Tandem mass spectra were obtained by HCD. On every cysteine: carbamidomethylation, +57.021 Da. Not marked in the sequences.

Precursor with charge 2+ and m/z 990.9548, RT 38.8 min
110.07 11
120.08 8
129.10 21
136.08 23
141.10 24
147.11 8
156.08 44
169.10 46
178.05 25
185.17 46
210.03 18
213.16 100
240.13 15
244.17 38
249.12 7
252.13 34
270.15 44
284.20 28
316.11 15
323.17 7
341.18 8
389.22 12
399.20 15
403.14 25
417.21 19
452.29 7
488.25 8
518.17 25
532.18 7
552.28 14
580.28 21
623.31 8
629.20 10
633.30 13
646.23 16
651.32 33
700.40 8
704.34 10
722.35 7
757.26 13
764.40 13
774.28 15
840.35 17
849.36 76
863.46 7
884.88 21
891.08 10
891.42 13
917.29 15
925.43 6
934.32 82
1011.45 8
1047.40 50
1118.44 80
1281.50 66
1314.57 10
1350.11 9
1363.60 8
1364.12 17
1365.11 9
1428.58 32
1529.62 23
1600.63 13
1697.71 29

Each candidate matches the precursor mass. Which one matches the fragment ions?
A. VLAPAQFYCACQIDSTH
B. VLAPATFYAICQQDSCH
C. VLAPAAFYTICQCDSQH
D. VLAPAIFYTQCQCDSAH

It is B, VLAPATFYAICQQDSCH. Matched b and y fragment ions: 9 for A, 19 for B, 13 for C and 9 for D.

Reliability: 0.99
Fragment matches: imm(H) 110.07 | imm(F) 120.08 | imm(Y) 136.08 | int AP-CO 141.10 | y1 156.08 | int AP 169.10 | a2 185.17 | b2 213.16 | int APA 240.13 | int TF 249.12 | int PAT-H2O 252.13 | int PAT 270.15 | b3 284.20 | y2 316.11 | int APAT 341.18 | y3 403.14 | int PATF 417.21 | b5 452.29 | y4 518.17 | int CQQD 532.18 | int PATFY 580.28 | y5-NH3 629.20 | y5 646.23 | int PATFYA 651.32 | b7 700.40 | y6-NH3 757.26 | y6 774.28 | y14-H2O^2 840.35 | y14^2 849.36 | y15^2 884.88 | y7-NH3 917.29 | y7 934.32 | y8 1047.40 | y9 1118.44 | y10 1281.50 | y11 1428.58 | y12 1529.62 | y14 1697.71